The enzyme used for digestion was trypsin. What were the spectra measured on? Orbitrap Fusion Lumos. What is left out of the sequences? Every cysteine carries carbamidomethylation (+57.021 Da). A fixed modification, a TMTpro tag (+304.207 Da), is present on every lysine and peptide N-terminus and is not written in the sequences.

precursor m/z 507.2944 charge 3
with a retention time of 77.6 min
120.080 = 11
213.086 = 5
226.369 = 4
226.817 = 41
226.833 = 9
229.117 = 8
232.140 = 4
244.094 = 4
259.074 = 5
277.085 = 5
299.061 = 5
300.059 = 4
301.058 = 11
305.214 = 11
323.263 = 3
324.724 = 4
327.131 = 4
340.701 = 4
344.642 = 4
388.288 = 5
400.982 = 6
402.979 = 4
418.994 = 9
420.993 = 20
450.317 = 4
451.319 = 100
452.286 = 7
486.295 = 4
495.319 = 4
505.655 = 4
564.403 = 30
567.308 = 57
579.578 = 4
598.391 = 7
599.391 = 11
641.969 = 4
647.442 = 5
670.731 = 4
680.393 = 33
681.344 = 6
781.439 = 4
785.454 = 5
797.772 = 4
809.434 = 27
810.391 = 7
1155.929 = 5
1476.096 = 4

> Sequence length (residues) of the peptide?
The peptide is 7 residues long.

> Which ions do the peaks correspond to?
451.319 = y1 +K, 564.403 = y2 +L, 452.286 = b1 +F, 567.308 = b2 +D, 680.393 = b3 +L, 809.434 = b4 +E, 647.442 = y3-CH4SO, 781.439 = a4, 229.117 = internal DL, 259.074 = internal EM(ox)-H2O, 277.085 = internal EM(ox), 120.080 = immonium F, 305.214 = tag ion

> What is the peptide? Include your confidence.
#1 FDLEM(ox)LK | 99%

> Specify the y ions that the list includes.
y1 and y2.

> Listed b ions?
b1, b2, b3 and b4.

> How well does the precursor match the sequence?
m/z (calc) = 507.2944; error = 0.0 ppm.

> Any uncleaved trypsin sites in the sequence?
Missed sites: 0.